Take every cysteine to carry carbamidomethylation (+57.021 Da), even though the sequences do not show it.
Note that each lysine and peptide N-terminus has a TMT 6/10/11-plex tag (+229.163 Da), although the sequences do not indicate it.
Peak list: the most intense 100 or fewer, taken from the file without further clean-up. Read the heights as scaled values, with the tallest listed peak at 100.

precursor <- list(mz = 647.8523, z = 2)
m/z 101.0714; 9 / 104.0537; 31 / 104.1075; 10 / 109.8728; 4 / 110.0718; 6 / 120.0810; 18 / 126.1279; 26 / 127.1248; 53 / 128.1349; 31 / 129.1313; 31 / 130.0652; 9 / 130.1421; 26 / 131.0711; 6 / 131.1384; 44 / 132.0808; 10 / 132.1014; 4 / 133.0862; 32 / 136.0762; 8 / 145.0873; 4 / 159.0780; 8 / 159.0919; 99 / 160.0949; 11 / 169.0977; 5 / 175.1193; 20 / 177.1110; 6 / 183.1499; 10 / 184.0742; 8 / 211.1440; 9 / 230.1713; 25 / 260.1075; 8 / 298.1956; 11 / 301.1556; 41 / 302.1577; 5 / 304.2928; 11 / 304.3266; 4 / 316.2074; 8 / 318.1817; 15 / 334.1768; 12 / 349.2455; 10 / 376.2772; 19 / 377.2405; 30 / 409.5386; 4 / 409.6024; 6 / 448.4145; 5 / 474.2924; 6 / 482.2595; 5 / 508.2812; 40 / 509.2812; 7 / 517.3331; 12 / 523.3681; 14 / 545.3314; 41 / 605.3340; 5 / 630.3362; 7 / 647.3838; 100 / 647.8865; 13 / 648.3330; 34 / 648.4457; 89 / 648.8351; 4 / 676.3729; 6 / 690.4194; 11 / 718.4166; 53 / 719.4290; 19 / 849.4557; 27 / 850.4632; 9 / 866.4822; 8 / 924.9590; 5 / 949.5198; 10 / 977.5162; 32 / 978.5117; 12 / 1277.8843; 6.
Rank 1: FMPIMQWL, probability 0.99
Modifications: only the fixed ones | Intensity explained: 52% | Bonds covered: 7 of 7 | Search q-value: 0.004 | Protein: Ubiquitin-like modifier-activating enzyme 1 (Uba1, Q5U300) | Protein positions: 417-424 | Protein's organism: Rattus norvegicus | Precursor neutral mass: 1293.690 Da | Termini: one end was not made by the enzyme
Peak annotations:
Imm-Q: 101.0714
Imm-M: 104.0537
Imm-F: 120.0810
tag reporter: 126.1279
tag reporter: 127.1248
tag reporter: 128.1349
tag reporter: 129.1313
tag reporter: 130.1421
tag reporter: 131.1384
y1: 132.1014
Imm-W: 159.0919
Imm-W M+1: 160.0949
int. PI-CO: 183.1499
int. PI: 211.1440
tag ion: 230.1713
int. MQ: 260.1075
y2: 318.1817
a1: 349.2455
b1: 377.2405
b2: 508.2812
b2 M+1: 509.2812
b3: 605.3340
a4: 690.4194
b4: 718.4166
b5: 849.4557
b5 M+1: 850.4632
a6: 949.5198
b6: 977.5162
b6 M+1: 978.5117

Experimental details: Material from Rattus norvegicus was analysed. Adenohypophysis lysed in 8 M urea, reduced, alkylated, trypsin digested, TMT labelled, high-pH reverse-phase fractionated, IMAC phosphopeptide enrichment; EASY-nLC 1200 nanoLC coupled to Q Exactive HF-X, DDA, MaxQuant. Experimental condition: material: adenohypophysis; multiplexed conditions: negative control and GnRH (gonadorelin) treated. Protease: trypsin. Fragmentation type: HCD.